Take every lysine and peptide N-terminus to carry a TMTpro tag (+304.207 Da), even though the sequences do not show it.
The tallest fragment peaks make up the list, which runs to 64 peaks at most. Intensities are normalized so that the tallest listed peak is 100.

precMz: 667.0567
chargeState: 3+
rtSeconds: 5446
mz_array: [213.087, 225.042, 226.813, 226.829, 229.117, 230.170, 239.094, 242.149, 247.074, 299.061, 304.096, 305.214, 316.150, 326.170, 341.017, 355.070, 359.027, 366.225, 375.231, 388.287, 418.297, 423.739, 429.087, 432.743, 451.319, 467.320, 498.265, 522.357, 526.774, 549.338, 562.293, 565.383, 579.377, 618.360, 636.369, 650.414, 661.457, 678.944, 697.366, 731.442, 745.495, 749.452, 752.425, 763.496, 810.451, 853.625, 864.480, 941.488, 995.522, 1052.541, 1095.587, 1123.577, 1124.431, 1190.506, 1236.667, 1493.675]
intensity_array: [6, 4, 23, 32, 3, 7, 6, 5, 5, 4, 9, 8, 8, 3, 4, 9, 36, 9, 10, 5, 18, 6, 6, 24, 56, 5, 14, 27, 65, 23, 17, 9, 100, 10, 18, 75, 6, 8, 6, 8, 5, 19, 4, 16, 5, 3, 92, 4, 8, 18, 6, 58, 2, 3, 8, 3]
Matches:
* LMSLDMGALIAGAK	99%
Molecular formula: C76[13C]14H157N17[15N]4O24S2 | Calculated monoisotopic mass: 1998.1503 Da | Mass error: -1.0 ppm | Explained intensity: 63% | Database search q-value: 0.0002 | Taxon: Bdellovibrio bacteriovorus | Observed mass: 1998.148 Da
Identified fragments: y1 451.319, y2 522.357, y3 579.377, y4 650.414, y5 763.496, b1 418.297, b2 549.338, b3 636.369, b4 749.452, b5 864.480, b6 995.522, b7 1052.541, b8 1123.577, b9 1236.667, b3-H2O 618.360, b4-H2O 731.442, a8 1095.587, internal LD 229.117, internal GAL 242.149, internal DM 247.074, internal DMG 304.096, internal SLD 316.150, intact tag 305.214

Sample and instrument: The origin of the sample is Bdellovibrio bacteriovorus HD100. Recorded for this sample: strain: HD100 and K-12 MG1655; material: cell pellet; genotype: wild type; medium: Ca/HEPES buffer. Digestion enzyme: trypsin. These spectra were measured on Orbitrap Fusion Lumos.